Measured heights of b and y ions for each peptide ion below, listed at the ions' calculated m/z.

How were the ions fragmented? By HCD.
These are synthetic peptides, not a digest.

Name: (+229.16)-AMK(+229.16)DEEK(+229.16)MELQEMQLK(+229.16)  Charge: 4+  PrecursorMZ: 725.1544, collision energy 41
<pre>
  [301.21,14] b1
  [376.28,100] y1
  [395.26,2] b3 2+
  [432.25,6] b2
  [452.77,29] b4 2+
  [489.36,46] y2
  [507.30,4] b7 3+
  [517.29,10] b5 2+
  [550.98,5] b8 3+
  [581.81,10] b6 2+
  [593.99,38] b9 3+
  [617.42,21] y3
  [622.35,6] y11 3+
  [631.69,10] b10 3+
  [665.36,11] y12 3+
  [674.37,27] b11 3+
  [717.39,19] b12 3+
  [748.46,22] y4
  [760.44,7] b7 2+
  [761.07,2] b13 3+
  [803.75,2] b14 3+
  [825.96,5] b8 2+
  [877.50,20] y5
  [890.48,22] b9 2+
  [904.53,11] b4
  [933.02,9] y11 2+
  [947.03,8] b10 2+
  [997.54,9] y12 2+
  [1005.56,8] y6
  [1011.05,8] b11 2+
  [1075.58,10] b12 2+
  [1118.64,6] y7
  [1162.62,6] b6
  [1247.69,3] y8
</pre>

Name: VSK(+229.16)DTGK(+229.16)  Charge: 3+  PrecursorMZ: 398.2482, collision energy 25
<pre>
  [187.11,14] b2
  [267.68,5] y3 2+
  [330.20,14] b4 2+
  [376.28,31] y1
  [380.72,3] b5 2+
  [433.30,95] y2
  [503.82,49] y5 2+
  [534.34,22] y3
  [544.37,6] b3
  [547.33,100] y6 2+
  [649.37,14] y4
  [659.39,6] b4
</pre>

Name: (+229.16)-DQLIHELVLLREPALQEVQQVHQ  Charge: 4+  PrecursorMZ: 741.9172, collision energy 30
<pre>
  [147.08,11] y1
  [284.14,56] y2
  [383.20,6] y3
  [418.75,67] b5 2+
  [483.27,100] b6 2+
  [539.81,56] b7 2+
  [563.67,6] b12 3+
  [586.34,33] b3
  [589.34,33] b8 2+
  [619.70,17] b14 3+
  [639.32,11] y5
  [645.88,17] b9 2+
  [657.39,17] b15 3+
  [699.42,56] b4
  [700.08,28] b16 3+
  [702.43,6] b10 2+
  [710.40,6] y18 3+
  [738.39,50] y6
  [743.09,50] b17 3+
  [756.08,28] y19 3+
  [776.12,11] b18 3+
  [780.48,6] b11 2+
  [781.41,11] y13 2+
  [818.80,11] b19 3+
  [836.48,6] b5
  [837.95,17] y14 2+
  [845.00,17] b12 2+
  [861.49,11] b20 3+
  [867.43,17] y7
  [894.49,39] y15 2+
  [929.04,17] b14 2+
  [944.03,28] y16 2+
  [985.59,22] b15 2+
  [1000.57,33] y17 2+
  [1049.61,6] b16 2+
  [1065.09,28] y18 2+
  [1114.14,22] b17 2+
  [1163.67,17] b18 2+
</pre>